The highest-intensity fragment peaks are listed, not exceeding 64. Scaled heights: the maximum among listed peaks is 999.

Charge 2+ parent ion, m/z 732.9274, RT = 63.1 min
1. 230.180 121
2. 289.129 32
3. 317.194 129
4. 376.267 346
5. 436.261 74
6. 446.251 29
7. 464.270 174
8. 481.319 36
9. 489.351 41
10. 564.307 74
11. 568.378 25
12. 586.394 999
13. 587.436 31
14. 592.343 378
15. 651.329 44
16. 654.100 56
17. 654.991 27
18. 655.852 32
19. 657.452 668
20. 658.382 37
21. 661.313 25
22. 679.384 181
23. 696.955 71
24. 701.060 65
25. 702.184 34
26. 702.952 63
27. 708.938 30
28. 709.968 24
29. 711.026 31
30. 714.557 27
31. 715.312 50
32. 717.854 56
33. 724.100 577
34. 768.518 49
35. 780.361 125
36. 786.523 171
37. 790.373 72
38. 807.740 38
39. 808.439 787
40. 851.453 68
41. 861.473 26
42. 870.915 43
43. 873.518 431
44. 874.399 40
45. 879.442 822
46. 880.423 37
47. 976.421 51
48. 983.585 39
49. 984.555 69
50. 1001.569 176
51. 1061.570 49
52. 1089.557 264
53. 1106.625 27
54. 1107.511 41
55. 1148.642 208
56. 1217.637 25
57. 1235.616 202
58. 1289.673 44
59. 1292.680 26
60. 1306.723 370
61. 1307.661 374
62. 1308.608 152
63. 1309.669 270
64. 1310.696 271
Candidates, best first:
1) [TMT6plex]-SFQSEAPLK[TMT6plex] (99%)
Elemental formula: C61[13C]8H111N13[15N]2O19; Monoisotopic mass: 1463.8390 Da; Precursor mass error: +0.9 ppm; Explained intensity: 53%; Bonds covered: 8 of 8; Species: Homo sapiens
Annotated peaks: {"317.194": "b1", "376.267": "y1", "436.261": "a2", "446.251": "b2-H2O", "464.270": "b2", "489.351": "y2", "586.394": "y3", "592.343": "b3", "657.452": "y4", "679.384": "b4", "786.523": "y5", "790.373": "b5-H2O", "873.518": "y6", "879.442": "b6", "983.585": "y7-H2O", "984.555": "y7-NH3", "1001.569": "y7", "1061.570": "a8", "1089.557": "b8", "1148.642": "y8"}

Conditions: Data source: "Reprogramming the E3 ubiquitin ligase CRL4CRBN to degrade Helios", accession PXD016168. The sample was obtained from Homo sapiens. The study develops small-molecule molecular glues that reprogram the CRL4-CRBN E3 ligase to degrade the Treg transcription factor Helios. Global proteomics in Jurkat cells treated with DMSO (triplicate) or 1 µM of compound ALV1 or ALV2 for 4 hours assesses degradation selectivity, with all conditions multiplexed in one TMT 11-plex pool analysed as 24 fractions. Sample conditions: run type: fraction series; strain: Jurkat; material: cells; health: T-cell acute lymphoblastic leukemia cell line; time: 4 hours; tmt channels: vehicle (DMSO) x3, ALV1 1 µM, ALV2 1 µM; fraction: 1. Protein digestion was performed with trypsin. The spectra come from Orbitrap Fusion Lumos, and fragmentation was by CID.